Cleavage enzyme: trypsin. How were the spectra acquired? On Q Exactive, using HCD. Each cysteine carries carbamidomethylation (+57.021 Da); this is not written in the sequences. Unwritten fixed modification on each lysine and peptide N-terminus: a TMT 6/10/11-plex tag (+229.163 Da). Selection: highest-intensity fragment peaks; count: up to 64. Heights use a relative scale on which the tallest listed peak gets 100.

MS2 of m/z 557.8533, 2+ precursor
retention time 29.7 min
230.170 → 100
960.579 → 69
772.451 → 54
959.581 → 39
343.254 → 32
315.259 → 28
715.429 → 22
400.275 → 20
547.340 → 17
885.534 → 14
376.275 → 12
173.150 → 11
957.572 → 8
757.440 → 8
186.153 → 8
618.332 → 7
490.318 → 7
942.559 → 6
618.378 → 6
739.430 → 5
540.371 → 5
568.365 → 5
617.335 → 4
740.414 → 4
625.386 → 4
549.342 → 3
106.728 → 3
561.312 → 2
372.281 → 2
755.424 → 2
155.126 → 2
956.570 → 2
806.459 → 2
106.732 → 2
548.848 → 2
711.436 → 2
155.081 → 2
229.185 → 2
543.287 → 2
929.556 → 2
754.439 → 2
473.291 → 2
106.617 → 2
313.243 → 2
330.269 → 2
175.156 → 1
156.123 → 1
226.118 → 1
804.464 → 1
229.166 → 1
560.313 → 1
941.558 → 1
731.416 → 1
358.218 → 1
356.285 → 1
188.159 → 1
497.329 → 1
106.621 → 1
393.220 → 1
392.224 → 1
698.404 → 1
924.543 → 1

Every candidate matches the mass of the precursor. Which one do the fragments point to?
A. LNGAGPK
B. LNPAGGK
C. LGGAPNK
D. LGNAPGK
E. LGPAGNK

E

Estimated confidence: 99%
Marked peaks: 155.081 is internal GP; 226.118 is internal GPA; 230.170 is whole tag; 315.259 is a1; 343.254 is b1; 358.218 is y5^2; 372.281 is a2; 376.275 is y1; 400.275 is b2; 473.291 is y2-NH3; 490.318 is y2; 497.329 is b3; 540.371 is a4; 547.340 is y3; 548.848 is prec-H2O^2; 549.342 is prec-NH3^2; 568.365 is b4; 618.378 is y4; 625.386 is b5; 698.404 is y5-NH3; 711.436 is a6; 715.429 is y5; 739.430 is b6; 755.424 is y6-NH3; 772.451 is y6